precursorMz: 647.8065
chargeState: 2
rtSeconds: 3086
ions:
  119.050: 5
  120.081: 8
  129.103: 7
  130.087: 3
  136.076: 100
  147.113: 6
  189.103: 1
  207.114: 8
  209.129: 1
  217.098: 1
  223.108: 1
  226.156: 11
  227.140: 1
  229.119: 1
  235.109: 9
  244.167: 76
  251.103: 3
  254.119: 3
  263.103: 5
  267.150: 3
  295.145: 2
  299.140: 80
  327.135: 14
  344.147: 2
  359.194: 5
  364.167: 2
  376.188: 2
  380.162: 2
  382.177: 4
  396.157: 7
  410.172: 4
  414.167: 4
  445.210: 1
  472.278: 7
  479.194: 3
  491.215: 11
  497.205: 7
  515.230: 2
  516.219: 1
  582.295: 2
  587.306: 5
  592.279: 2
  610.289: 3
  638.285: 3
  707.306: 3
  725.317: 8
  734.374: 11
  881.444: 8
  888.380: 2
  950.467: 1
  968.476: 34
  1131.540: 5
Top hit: YYSFFDLDPK, probability 70%; alternatively YYSFFDLN(+0.98)PK, probability 20%
Neutral mass: 1293.598 Da
Assignments, taking the likeliest candidate: 120.081 immonium F | 129.103 y1-H2O | 130.087 y1-NH3 | 136.076 immonium Y | 147.113 y1 | 207.114 internal SF-CO | 217.098 internal SF-H2O | 223.108 internal YS-CO | 226.156 y2-H2O | 227.140 y2-NH3 | 229.119 internal DL | 235.109 internal SF | 244.167 y2 | 251.103 internal YS | 263.103 internal FD | 267.150 internal FF-CO | 295.145 internal FF | 299.140 a2 | 327.135 b2 | 344.147 internal DLD | 359.194 y3 | 364.167 internal SFF-H2O | 376.188 internal FDL | 382.177 internal SFF | 396.157 b3-H2O | 410.172 internal FFD | 414.167 b3 | 472.278 y4 | 491.215 internal FDLD | 497.205 internal SFFD | 587.306 y5 | 734.374 y6 | 881.444 y7 | 950.467 y8-H2O | 968.476 y8 | 1131.540 y9

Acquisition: Sample: Homo sapiens. Digestion was done with trypsin. The experiment used HCD for fragmentation.